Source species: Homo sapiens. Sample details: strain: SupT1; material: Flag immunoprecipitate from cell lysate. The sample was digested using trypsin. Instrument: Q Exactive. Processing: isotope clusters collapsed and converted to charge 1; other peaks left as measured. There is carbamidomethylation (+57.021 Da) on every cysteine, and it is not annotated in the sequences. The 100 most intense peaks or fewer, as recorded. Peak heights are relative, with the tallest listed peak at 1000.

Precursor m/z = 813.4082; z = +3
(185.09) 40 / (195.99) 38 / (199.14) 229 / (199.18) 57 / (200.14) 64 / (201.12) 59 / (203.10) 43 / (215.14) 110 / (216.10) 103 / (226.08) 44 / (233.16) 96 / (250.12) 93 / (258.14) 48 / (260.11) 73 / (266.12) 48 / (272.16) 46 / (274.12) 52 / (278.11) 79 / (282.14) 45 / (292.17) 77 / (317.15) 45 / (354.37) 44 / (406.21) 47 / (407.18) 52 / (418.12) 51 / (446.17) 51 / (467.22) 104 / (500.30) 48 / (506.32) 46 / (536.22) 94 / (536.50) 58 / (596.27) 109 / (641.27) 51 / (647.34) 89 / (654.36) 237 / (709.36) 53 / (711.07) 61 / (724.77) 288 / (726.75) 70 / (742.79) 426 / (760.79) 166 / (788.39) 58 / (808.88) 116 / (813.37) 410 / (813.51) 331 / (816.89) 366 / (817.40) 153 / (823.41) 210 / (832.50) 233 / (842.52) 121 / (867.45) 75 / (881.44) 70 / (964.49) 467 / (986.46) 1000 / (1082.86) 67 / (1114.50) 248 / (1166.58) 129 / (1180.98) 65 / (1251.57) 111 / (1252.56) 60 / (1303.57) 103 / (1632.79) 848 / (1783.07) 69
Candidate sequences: {"VVTTNYKPVANHQYNIEYER": "90%"}
PTMs: none
Cleavages seen: 8 of 19
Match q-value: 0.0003
From protein: General transcription factor IIF subunit 2 (GTF2F2, P13984)
Protein positions: 148-167
Protein's organism: Homo sapiens
Measured neutral mass: 2437.203 Da
Stretches of unproven order: T3-K7, P8-N11, Y14-N15, Y18-R20
Fragment assignments: 199.14 -> b2 | 317.15 -> TTN internal | 406.21 -> NYK internal | 467.22 -> y3 | 596.27 -> y4 | 709.36 -> y5 | 816.89 -> y13 2+ | 817.40 -> y13 2+ isotope | 986.46 -> y7 | 1114.50 -> y8 | 1251.57 -> y9 | 1632.79 -> y13